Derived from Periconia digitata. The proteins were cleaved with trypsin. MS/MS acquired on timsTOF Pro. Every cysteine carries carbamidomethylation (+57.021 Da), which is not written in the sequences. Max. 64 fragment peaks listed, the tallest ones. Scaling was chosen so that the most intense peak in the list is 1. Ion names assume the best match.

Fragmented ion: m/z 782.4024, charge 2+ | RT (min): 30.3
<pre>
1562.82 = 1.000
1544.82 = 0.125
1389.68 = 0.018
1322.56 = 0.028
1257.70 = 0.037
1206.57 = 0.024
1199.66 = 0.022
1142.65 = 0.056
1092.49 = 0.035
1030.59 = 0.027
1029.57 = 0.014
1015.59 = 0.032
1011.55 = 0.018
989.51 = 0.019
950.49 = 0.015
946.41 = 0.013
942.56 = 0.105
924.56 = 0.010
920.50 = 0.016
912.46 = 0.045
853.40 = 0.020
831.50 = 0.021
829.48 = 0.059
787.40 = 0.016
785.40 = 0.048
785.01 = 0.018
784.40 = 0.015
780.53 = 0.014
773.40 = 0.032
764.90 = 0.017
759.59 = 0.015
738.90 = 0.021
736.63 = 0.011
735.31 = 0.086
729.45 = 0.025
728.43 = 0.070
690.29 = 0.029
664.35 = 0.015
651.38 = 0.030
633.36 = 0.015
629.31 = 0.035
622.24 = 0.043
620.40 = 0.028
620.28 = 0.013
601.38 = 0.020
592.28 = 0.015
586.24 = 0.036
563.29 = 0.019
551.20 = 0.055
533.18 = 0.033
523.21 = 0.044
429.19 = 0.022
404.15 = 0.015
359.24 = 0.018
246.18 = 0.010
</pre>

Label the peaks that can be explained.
[(359.24, "y3"), (728.43, "y6"), (829.48, "y7"), (942.56, "y8"), (1142.65, "y10"), (1199.66, "y11"), (551.20, "b6"), (622.24, "b7"), (735.31, "b8"), (1092.49, "b11"), (1389.68, "b14"), (924.56, "y8-H2O"), (404.15, "b5-H2O"), (946.41, "b10-H2O"), (523.21, "a6"), (773.40, "parent-H2O++")]

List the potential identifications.
SGYGGEALTQQLLAR (99%)

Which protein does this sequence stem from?
Actin-like ATPase domain-containing protein (PDIGIT_LOCUS13122, A0A9W4US38), residues 211 to 225.

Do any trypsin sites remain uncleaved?
No, none.

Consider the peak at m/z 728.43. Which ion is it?
The ion observed at m/z 728.43 is y6. It represents the last 6 residues (QQLLAR), charge 1+.

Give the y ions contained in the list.
y3, y6, y7, y8, y10 and y11.